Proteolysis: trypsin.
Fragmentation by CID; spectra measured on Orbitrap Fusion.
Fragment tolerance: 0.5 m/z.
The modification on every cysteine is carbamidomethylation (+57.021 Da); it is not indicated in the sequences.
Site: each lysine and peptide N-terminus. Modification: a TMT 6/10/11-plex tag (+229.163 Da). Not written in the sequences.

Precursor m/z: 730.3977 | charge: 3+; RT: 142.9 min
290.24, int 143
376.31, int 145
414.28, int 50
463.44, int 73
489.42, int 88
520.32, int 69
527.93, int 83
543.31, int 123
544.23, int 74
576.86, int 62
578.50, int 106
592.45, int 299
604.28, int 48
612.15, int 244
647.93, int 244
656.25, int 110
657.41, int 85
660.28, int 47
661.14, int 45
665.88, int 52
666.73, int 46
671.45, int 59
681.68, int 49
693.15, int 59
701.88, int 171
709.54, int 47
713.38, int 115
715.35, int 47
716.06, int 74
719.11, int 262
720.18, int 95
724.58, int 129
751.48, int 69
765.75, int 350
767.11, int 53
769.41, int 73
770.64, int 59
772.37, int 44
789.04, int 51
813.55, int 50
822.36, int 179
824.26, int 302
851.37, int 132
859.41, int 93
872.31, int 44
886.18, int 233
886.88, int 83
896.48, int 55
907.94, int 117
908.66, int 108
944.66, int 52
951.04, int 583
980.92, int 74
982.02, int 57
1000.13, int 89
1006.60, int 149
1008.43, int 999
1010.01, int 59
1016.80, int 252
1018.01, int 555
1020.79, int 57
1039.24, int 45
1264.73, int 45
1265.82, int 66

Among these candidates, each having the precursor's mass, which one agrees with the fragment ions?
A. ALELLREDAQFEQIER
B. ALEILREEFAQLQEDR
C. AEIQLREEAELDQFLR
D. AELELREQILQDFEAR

It is B, ALEILREEFAQLQEDR.

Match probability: 0.99
Peak labels: 290.24 y2; 660.28 y5; 859.41 y7; 1006.60 y8; 1264.73 y10; 824.26 y13++; 414.28 b2; 543.31 b3; 656.25 b4; 769.41 b5; 463.44 b6++; 527.93 b7++; 592.45 b8++; 665.88 b9++; 765.75 b11++; 822.36 b12++; 886.18 b13++; 1008.43 b15++; 751.48 b5-H2O; 908.66 b6-NH3; 701.88 b10++ or y11-H2O++; 724.58 prec-H2O+++